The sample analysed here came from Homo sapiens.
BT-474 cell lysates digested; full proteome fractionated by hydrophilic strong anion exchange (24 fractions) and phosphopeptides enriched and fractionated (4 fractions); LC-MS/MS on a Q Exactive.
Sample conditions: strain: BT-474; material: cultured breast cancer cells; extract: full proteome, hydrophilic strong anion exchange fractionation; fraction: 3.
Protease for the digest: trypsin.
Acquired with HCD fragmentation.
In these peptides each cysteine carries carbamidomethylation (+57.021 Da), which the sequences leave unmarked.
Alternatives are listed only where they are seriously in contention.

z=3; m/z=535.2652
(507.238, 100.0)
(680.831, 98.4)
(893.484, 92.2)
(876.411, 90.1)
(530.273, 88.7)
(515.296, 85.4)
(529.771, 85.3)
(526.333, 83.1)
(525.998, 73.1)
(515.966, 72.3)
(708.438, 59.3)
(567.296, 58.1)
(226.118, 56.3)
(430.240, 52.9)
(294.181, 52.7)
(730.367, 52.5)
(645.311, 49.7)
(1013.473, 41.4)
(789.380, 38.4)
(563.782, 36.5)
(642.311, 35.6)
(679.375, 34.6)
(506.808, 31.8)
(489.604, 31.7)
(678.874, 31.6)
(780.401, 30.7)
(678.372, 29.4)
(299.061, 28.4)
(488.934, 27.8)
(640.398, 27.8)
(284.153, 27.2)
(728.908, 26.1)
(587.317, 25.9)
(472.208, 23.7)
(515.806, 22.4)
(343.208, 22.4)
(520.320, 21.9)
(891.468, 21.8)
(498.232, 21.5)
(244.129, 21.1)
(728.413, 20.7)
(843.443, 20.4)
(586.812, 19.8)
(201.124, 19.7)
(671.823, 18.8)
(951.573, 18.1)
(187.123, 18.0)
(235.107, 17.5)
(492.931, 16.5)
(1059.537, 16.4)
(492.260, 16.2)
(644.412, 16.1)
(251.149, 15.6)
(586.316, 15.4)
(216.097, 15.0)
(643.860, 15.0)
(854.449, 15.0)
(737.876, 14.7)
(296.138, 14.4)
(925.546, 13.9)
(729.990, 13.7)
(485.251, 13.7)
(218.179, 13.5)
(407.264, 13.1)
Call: [Carbamyl]-SLAYIHSFGICHR
Match probability: 99%
Other possibilities: none close
Elemental formula: C71H106N22O19S
Mass error: +0.8 ppm
Matched intensity: 28%
Bond coverage: 8 of 12
Source protein: Glycogen synthase kinase-3 beta (GSK3B, P49841)
Residues: 168-180
Residues the ladder does not order: S1-L2, G9-I10, C11-R13
Explained peaks:
507.238  y(8)^2
680.831  y(11)^2
876.411  y(7)
226.118  b(2)-H2O
645.311  y(10)^2
1013.473  y(8)
789.380  y(6)
563.782  y(9)^2
642.311  y(5)
472.208  y(3)
498.232  y(8)-H2O^2
244.129  b(2)
671.823  y(11)-H2O^2
485.251  int AYIH